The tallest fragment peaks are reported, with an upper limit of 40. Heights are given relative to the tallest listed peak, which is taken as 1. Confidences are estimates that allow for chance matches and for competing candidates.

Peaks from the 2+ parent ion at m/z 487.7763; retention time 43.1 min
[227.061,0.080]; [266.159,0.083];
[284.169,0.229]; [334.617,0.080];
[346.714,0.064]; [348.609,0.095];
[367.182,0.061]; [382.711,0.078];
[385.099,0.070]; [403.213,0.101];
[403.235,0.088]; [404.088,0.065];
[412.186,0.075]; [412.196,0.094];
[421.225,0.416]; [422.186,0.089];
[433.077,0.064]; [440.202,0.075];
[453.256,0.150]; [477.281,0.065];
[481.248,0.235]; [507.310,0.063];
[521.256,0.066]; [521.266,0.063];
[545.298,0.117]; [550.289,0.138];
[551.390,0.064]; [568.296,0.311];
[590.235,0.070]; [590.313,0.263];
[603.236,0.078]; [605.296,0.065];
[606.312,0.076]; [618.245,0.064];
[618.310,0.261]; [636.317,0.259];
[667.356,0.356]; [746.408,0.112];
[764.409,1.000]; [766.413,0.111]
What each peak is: 266.159 is y2-H2O, 284.169 is y2, 382.711 is y6^2, 403.213 is y3-H2O, 421.225 is y3, 422.186 is internal-FHH, 481.248 is internal-PVFH, 521.256 is internal-VFHH, 568.296 is y4, 618.310 is internal-PVFHH, 667.356 is y5, 764.409 is y6
First choice: PIPVFHHK [firm]
Molecular formula: C48H71N13O9; Calculated monoisotopic mass: 973.5498 Da; Precursor error: -12.0 ppm; Explained intensity: 55%; Bonds covered: 5 of 7; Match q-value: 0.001; Termini: one end was not made by the enzyme

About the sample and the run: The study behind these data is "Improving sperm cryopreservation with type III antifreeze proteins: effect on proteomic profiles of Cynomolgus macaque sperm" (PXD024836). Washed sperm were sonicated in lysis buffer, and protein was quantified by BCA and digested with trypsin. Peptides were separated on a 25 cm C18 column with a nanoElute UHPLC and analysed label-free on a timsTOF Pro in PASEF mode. Experimental condition: organism: Macaca fascicularis; material: sperm. Proteins were digested with trypsin. For these measurements the instrument was timsTOF Pro.